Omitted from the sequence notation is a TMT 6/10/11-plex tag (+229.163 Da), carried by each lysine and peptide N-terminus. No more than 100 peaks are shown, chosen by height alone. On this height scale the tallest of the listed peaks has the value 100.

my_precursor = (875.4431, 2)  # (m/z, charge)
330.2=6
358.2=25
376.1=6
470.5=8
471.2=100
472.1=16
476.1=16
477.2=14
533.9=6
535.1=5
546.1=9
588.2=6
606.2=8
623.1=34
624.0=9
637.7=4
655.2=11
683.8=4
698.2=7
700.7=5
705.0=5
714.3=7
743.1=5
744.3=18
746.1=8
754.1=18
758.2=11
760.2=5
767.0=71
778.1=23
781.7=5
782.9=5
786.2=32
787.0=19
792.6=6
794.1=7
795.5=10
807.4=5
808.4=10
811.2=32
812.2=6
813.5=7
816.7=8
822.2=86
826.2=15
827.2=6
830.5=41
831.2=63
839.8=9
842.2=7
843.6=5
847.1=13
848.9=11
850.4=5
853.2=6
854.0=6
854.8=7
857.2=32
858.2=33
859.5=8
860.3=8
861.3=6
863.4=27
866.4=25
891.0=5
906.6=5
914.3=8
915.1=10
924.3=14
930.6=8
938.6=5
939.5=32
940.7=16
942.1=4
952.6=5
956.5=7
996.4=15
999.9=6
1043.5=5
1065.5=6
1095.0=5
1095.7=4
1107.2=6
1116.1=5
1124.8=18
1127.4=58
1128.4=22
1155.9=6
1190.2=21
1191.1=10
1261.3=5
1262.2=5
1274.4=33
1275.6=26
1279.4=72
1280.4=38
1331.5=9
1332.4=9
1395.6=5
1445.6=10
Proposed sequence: QIPSGNLGMFGNSGAA
ID confidence: very strong
Lower-ranked matches: none in contention
PTMs: only the fixed ones
Monoisotopic mass: 1748.8719 Da
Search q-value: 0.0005
Protein match: Trinucleotide repeat-containing gene 6C protein (TNRC6C, Q9HCJ0)
Location: 1277-1292
Precursor neutral mass: 1748.872 Da
Specificity: one end was not made by the enzyme
Residues whose order the peaks leave open: P3-S4, G5-N6, S13-A16
Assignments: 476.1 y6, 623.1 y7 +F, 754.1 y8 +M, 811.2 y9 +G, 924.3 y10 +L, 1279.4 y14, 358.2 b1 +Q, 471.2 b2 +I, 655.2 b4 +PS, 826.2 b6 +GN, 939.5 b7 +L, 996.4 b8 +G, 1127.4 b9 +M, 1274.4 b10 +F, 1331.5 b11 +G, 1445.6 b12 +N, 606.2 y7-NH3, 794.1 y9-NH3, 808.4 b6-H2O, 330.2 a1, 866.4 precursor-H2O²⁺, 472.1 b2 M+1, 624.0 y7 M+1, 812.2 y9 M+1, 827.2 b6 M+1, 1128.4 b9 M+1, 1275.6 b10 M+1, 1280.4 y14 M+1, 1332.4 b11 M+1

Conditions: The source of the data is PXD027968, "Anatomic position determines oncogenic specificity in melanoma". Source organism: Homo sapiens. Cell lysis, anti-V5 immunoprecipitation on Protein G beads, on-bead trypsin/LysC digestion, TMT11-plex labelling, high-pH reversed-phase fractionation into 4 fractions; EASY-nLC 1200 with Orbitrap Fusion Lumos, MS3 SPS. The sample: strain: WM3918; material: melanoma cells; genotype: CRKL overexpression; extract: anti-V5 immunoprecipitation; multiplexed groups: V5-tagged CRKL bait (6 replicates) and untagged CRKL control (5 replicates). The protease here was trypsin. The fragmentation method was CID, and the measurements were made on Orbitrap Fusion Lumos. Fragment tolerance: 0.5 m/z.